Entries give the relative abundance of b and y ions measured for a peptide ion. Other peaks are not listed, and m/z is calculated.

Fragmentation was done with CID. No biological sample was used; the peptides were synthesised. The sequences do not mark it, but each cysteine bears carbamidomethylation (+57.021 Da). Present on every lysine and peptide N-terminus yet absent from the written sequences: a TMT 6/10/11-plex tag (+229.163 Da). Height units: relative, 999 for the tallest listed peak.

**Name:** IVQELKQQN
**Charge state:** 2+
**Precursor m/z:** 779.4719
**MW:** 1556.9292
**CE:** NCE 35
#mz | abundance | ion
343.254 | 270 | b1
442.323 | 187 | b2
558.814 | 21 | y7^2+
570.381 | 146 | b3
585.387 | 333 | b6^2+
608.348 | 62 | y8^2+
649.416 | 437 | b7^2+
699.424 | 520 | b4
713.445 | 999 | b8^2+
746.436 | 416 | y4
812.508 | 146 | b5
859.520 | 166 | y5
988.562 | 146 | y6
1116.621 | 229 | y7
1169.766 | 83 | b6
1215.689 | 354 | y8
END

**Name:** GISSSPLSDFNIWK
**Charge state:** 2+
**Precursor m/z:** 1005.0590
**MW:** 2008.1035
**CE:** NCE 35
#mz | abundance | ion
287.192 | 40 | b1
376.276 | 190 | y1
400.276 | 160 | b2
487.308 | 160 | b3
562.355 | 470 | y2
574.340 | 190 | b4
661.372 | 420 | b5
674.877 | 30 | y9^2+
675.439 | 140 | y3
718.393 | 10 | y10^2+
758.425 | 20 | b6
789.482 | 150 | y4
871.509 | 220 | b7
936.550 | 999 | y5
958.541 | 110 | b8
1051.577 | 150 | y6
1073.568 | 939 | b9
1138.609 | 220 | y7
1220.636 | 120 | b10
1251.693 | 50 | y8
1334.679 | 320 | b11
1348.746 | 759 | y9
1435.778 | 180 | y10
1447.763 | 360 | b12
1522.810 | 130 | y11
1609.842 | 230 | y12
1633.842 | 190 | b13
1722.926 | 40 | y13
END

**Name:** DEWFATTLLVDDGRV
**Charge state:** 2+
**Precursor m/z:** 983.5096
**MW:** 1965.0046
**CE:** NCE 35
#mz | abundance | ion
660.319 | 333 | b3
807.387 | 333 | b4
924.970 | 999 | b14^2+
1306.700 | 333 | y12
END

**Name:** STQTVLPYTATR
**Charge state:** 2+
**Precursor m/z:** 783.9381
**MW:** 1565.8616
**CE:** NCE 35
#mz | abundance | ion
317.202 | 90 | b1
347.204 | 30 | y3
418.250 | 80 | b2
448.251 | 30 | y4
511.287 | 20 | y9^2+
546.308 | 200 | b3
611.315 | 50 | y5
647.356 | 330 | b4
708.367 | 709 | y6
746.425 | 689 | b5
821.452 | 370 | y7
859.509 | 999 | b6
920.520 | 260 | y8
956.561 | 20 | b7
1021.568 | 310 | y9
1119.625 | 90 | b8
1149.626 | 160 | y10
1220.672 | 50 | b9
1250.674 | 200 | y11
1291.710 | 30 | b10
1392.757 | 90 | b11
END

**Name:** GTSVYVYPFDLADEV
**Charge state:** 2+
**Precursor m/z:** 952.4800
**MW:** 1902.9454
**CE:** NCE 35
#mz | abundance | ion
433.193 | 10 | y4
475.271 | 30 | b3
546.277 | 30 | y5
574.340 | 180 | b4
661.304 | 20 | y6
737.403 | 80 | b5
808.372 | 20 | y7
836.472 | 999 | b6
905.425 | 709 | y8
999.535 | 939 | b7
1068.488 | 769 | y9
1167.557 | 30 | y10
1243.656 | 50 | b9
1330.620 | 140 | y11
1358.683 | 30 | b10
1471.767 | 30 | b11
1542.804 | 30 | b12
1657.831 | 20 | b13
END

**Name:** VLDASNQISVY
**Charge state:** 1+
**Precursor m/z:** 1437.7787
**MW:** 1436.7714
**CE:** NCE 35
#mz | abundance | ion
442.323 | 41 | b2
557.350 | 342 | b3
628.387 | 110 | b4
715.419 | 96 | b5
829.462 | 164 | b6
957.520 | 766 | b7
1070.604 | 999 | b8
1109.547 | 14 | y10
1157.636 | 506 | b9
1256.705 | 643 | b10
END